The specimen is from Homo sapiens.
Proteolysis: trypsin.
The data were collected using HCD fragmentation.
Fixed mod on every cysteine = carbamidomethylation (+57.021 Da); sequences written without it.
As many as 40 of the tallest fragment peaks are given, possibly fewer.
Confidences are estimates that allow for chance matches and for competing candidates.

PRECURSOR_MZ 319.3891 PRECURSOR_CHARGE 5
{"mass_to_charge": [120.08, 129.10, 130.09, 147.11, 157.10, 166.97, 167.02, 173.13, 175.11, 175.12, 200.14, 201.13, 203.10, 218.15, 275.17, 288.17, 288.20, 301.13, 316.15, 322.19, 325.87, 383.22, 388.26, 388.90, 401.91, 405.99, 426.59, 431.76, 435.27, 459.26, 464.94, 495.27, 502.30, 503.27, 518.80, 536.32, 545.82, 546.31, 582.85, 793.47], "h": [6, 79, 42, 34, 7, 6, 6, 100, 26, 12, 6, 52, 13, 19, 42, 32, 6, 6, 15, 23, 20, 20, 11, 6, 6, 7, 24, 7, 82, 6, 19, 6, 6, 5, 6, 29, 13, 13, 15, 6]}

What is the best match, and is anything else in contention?
* SIDLKDKYKNIGAK (0.99)

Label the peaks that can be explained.
y1: 147.11
y2: 218.15
y3: 275.17
y4: 388.26
y5: 502.30
y7: 793.47
y9^2: 518.80
y10^2: 582.85
y10^3: 388.90
y11^3: 426.59
y12^3: 464.94
b2: 201.13
b3: 316.15
b9^2: 546.31
b12^3: 459.26
y1-18: 129.10
y1-17: 130.09
y2-18: 200.14
a2: 173.13

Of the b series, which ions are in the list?
b2, b3, b9 and b12.

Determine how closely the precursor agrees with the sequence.
m/z (calc) = 319.3859; error = +9.9 ppm.

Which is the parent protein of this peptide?
60 kDa heat shock protein, mitochondrial (HSPD1, P10809), residues 83 to 96.